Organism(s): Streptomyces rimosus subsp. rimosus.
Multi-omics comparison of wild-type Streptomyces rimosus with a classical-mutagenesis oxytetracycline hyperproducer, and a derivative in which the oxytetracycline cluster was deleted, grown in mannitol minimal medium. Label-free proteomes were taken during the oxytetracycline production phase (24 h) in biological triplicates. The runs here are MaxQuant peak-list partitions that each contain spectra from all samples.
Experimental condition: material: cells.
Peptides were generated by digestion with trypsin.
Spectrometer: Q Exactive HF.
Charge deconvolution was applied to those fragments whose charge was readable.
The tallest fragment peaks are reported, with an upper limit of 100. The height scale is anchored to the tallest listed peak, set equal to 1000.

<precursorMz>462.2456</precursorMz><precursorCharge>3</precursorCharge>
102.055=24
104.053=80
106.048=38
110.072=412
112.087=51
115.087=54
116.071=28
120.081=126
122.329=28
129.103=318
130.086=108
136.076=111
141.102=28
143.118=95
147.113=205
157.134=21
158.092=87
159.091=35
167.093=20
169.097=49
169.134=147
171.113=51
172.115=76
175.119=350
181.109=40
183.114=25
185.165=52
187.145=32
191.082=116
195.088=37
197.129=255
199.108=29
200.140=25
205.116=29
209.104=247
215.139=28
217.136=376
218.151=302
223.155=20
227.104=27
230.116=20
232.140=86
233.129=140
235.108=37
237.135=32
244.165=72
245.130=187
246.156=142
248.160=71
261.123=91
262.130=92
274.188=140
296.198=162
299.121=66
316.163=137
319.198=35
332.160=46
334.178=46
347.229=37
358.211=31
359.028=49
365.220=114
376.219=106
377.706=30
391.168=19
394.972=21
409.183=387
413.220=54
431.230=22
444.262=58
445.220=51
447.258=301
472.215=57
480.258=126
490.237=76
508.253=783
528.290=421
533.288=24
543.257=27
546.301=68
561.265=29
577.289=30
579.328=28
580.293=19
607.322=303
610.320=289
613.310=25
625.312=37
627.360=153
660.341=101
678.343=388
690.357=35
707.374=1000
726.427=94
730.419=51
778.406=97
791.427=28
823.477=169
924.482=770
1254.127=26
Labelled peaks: 102.055 [imm. E], 110.072 [imm. H], 129.103 [y1-H2O], 130.086 [y1-NH3], 136.076 [imm. Y], 141.102 [int AP-CO], 143.118 [int VA-CO], 147.113 [y1], 169.097 [int AP], 171.113 [int VA], 181.109 [a2], 200.140 [y2-H2O], 209.104 [b2], 218.151 [y2], 230.116 [int AGT], 233.129 [int PY-CO], 235.108 [int YA], 261.123 [int PY], 262.130 [b3-H2O], 319.198 [y3], 332.160 [int APY], 358.211 [y4-H2O], 376.219 [y4], 409.183 [b4], 431.230 [int VAPY], 447.258 [y5], 480.258 [a5], 490.237 [b5-H2O], 508.253 [b5], 561.265 [int PYAGTA], 579.328 [a6], 607.322 [b6], 610.320 [y6], 707.374 [y7], 778.406 [y8]
Rank 1: HAAEVVAPYAGTAK - 99%
Mods: none
Precursor error: +0.2 ppm
Share of listed intensity explained: 49%
Cleavages seen: 11 of 13
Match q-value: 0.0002
Source protein: Transcriptional regulator (SRIMR7_19790, A0ABY3Z3Q5)
Protein positions: 20-33
Organism: Streptomyces rimosus
Neutral mass: 1383.715 Da